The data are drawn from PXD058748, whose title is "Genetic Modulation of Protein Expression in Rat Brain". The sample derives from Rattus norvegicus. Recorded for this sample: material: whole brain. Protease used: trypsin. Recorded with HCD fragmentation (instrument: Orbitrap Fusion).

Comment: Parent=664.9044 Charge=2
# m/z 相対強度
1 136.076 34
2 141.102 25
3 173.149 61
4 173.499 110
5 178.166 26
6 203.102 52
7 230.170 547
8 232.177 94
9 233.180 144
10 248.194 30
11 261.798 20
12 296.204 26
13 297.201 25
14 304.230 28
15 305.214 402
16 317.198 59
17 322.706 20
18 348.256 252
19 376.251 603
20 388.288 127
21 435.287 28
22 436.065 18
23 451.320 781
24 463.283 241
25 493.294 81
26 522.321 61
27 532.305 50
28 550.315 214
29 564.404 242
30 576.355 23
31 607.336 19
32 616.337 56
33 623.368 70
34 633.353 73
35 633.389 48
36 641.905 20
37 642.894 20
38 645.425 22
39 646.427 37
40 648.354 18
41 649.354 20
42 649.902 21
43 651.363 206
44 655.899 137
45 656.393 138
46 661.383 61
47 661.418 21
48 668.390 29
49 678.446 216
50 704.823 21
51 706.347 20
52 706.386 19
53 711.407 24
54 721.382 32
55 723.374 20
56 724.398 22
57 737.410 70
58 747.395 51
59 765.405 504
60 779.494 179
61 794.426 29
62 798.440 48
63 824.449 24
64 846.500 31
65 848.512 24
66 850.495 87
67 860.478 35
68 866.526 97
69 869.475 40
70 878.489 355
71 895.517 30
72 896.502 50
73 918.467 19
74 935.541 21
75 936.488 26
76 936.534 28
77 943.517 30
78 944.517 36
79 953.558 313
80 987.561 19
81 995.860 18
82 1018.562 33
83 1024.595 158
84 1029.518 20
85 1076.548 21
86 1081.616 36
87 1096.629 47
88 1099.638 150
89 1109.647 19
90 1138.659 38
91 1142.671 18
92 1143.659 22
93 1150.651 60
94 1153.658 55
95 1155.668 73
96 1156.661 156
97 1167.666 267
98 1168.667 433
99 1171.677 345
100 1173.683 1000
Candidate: (tmtpro)-ASSSQLK(tmtpro)
Est. probability: 40%
Lower-ranked matches: (tmtpro)-ASSSQIK(tmtpro) 40%
Assigned peaks, taking the likeliest candidate:
ion	m/z
tag ion	305.214
a1	348.256
b1	376.251
a2	435.287
y1	451.320
b2	463.283
a3	522.321
b3-H2O	532.305
b3	550.315
y2	564.404
parent-H2O++	655.899
parent-NH3++	656.393
a5	737.410
b5-H2O	747.395
b5	765.405
y4	779.494
y5-H2O	848.512
a6	850.495
b6-H2O	860.478
y5	866.526
b6	878.489
y6-H2O	935.541
y6-NH3	936.534
y6	953.558